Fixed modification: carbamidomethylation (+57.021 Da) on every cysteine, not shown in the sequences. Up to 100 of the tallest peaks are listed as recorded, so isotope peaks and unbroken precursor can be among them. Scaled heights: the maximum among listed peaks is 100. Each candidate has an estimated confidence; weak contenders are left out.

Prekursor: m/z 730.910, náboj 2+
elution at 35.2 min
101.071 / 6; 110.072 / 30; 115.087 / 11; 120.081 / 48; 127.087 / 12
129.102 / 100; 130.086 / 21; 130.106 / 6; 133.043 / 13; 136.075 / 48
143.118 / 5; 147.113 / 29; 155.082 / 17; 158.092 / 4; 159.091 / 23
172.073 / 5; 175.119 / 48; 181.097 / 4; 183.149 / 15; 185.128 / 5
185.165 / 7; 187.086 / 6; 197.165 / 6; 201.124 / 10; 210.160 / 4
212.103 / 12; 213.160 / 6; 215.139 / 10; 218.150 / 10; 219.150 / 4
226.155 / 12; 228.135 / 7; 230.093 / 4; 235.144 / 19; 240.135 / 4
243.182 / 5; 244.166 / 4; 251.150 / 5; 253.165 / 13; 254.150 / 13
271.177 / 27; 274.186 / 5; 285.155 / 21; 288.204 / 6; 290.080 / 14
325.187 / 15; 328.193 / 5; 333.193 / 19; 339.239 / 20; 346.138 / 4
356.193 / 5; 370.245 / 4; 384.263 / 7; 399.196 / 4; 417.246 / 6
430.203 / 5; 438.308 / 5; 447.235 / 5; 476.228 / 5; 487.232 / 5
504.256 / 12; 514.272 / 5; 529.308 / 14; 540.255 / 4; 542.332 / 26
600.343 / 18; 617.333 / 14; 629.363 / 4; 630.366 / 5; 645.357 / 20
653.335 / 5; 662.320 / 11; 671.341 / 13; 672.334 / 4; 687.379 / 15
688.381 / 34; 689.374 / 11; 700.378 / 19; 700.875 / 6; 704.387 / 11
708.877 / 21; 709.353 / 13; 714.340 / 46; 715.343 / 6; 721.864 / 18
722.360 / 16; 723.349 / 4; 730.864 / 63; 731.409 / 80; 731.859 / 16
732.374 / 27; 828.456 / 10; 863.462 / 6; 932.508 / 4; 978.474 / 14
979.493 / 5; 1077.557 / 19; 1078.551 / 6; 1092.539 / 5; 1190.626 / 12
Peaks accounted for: 129.102 is y(1)-H2O; 120.081 is immonium F; 147.113 is y(1); 271.177 is b(2); 542.332 is y(5); 130.086 is y(1)-NH3; 645.357 is y(12)(2+); 1077.557 is y(10); 325.187 is int PNI; 253.165 is b(2)-H2O; 254.150 is b(2)-NH3; 218.150 is y(2); 201.124 is y(2)-NH3; 384.263 is b(3); 863.462 is y(8); 130.106 is y(1)-H2O+i; 1078.551 is y(10)+i; 243.182 is a(2); 629.363 is y(6)
Likeliest peptide: (+43.01)-KVIVDFSSPNIAK [firm]
Formula: C66H109N17O20; Calculated monoisotopic mass: 1459.8035 Da; Share of listed intensity explained: 27%; Protein: Arginine--tRNA ligase, cytoplasmic (RARS1, P54136); Protein positions: 193-205; Protein's organism: Homo sapiens; Precursor neutral mass: 1459.805 Da

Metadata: The sample was taken from Homo sapiens. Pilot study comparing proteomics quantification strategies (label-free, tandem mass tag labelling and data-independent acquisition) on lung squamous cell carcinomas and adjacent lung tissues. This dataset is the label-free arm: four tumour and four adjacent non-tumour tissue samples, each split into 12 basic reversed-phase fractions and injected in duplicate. The sample: material: lung tissue; clinical group: lung squamous cell carcinoma tumor; method: label-free LC-MS/MS, Q Exactive, basic reversed-phase fractionation; fraction: bRPLC fraction 12. The enzyme used for digestion was trypsin. Fragmented using HCD.